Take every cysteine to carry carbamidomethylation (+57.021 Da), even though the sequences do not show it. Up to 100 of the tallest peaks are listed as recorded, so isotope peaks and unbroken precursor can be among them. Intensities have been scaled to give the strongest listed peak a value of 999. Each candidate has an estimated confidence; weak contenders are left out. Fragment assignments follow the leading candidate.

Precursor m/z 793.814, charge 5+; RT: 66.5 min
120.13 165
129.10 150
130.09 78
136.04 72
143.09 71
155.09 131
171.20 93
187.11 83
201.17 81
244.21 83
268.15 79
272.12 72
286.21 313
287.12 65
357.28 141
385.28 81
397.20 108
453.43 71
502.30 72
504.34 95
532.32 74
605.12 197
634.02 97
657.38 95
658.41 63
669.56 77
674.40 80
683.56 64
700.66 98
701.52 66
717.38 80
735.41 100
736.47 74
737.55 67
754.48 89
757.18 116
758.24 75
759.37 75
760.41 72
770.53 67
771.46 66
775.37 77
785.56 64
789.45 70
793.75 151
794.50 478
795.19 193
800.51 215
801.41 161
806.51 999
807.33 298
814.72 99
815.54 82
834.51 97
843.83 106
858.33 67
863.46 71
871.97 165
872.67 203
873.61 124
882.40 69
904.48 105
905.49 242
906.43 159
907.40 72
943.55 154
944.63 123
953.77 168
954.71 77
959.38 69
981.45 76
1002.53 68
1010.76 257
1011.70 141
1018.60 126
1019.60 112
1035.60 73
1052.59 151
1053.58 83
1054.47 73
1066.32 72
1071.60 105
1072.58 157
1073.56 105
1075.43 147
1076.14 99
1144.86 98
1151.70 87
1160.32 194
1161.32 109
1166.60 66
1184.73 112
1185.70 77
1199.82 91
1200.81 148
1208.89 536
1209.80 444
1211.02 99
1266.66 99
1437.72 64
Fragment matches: [(502.30, "y5"), (872.67, "y8"), (943.55, "y9"), (1071.60, "y10"), (1184.73, "y11"), (700.66, "y13^2"), (757.18, "y14^2"), (814.72, "y15^2"), (953.77, "y17^2"), (1010.76, "y18^2"), (1075.43, "y19^2"), (1160.32, "y21^2"), (1208.89, "y22^2"), (806.51, "y22^3"), (171.20, "b2"), (286.21, "b3"), (385.28, "b4"), (532.32, "b5"), (1151.70, "b11"), (1266.66, "b12"), (634.02, "b12^2"), (683.56, "b13^2"), (775.37, "b15^2"), (129.10, "y1-H2O"), (754.48, "y7-NH3"), (268.15, "b3-H2O"), (143.09, "a2"), (357.28, "a4"), (504.34, "a5"), (1052.59, "a10"), (674.40, "y18^3 or b13-H2O^2"), (120.13, "imm(F)"), (136.04, "imm(Y)"), (873.61, "y8 13C"), (1185.70, "y11 13C")]
Candidate: LGDVFPVNHTADVAIPGLENYDDLSKLQATLRGPNSK (very high)
PTMs: none
Calculated mass: 3964.0330 Da
Matched intensity: 43%
Protein match: Calponin-homology (CH) domain-containing protein (A0A913WYH0)
Residues: 2113-2149

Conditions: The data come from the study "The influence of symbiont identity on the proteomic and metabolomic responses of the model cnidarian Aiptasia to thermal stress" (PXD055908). Species sampled: Exaiptasia diaphana. Recorded for this sample: material: host tissue fraction (symbionts removed). Digested with trypsin. Note that the data were acquired on Orbitrap Fusion Lumos with HCD fragmentation. Expect fragment mass errors of up to 0.5 m/z.